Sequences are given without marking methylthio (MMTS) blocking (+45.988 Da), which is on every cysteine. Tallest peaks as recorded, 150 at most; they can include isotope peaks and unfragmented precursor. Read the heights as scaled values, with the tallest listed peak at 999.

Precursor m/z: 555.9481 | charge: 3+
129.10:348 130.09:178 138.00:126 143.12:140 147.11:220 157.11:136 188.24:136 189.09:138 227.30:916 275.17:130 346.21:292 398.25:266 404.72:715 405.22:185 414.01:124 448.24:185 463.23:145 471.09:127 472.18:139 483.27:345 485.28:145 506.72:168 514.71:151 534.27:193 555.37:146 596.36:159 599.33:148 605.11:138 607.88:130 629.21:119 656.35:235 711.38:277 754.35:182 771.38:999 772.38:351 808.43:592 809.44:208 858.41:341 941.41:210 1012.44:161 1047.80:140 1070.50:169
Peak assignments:
- 147.11: y1
- 275.17: y2
- 346.21: y3
- 483.27: y4
- 596.36: y5
- 711.38: y6
- 808.43: y7
- 404.72: y7++
- 448.24: y8++
- 398.25: b3
- 485.28: b4
- 599.33: b5
- 656.35: b6
- 771.38: b7
- 858.41: b8
- 129.10: y1-H2O
- 130.09: y1-NH3
- 754.35: b7-NH3
- 463.23: internal-PDIH
- 534.27: internal-PDIHA
- 405.22: y7++ isotope
- 772.38: b7 isotope
Sequences that fit:
* RQLSNGDSPDIHAQK, firm, 99%
Neutral mass: 1664.822 Da
Residues whose order the peaks leave open: R1-L3

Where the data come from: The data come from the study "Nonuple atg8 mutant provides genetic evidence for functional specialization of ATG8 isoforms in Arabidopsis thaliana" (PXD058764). Sample source (organism): Arabidopsis thaliana. Sample details: strain: Col-0; material: seedlings, 7-day-old; extract: streptavidin pull-down of biotinylated proteins, on-bead trypsin digest. Enzyme: trypsin. Tandem mass spectra were obtained on Orbitrap Exploris 480 by means of HCD fragmentation.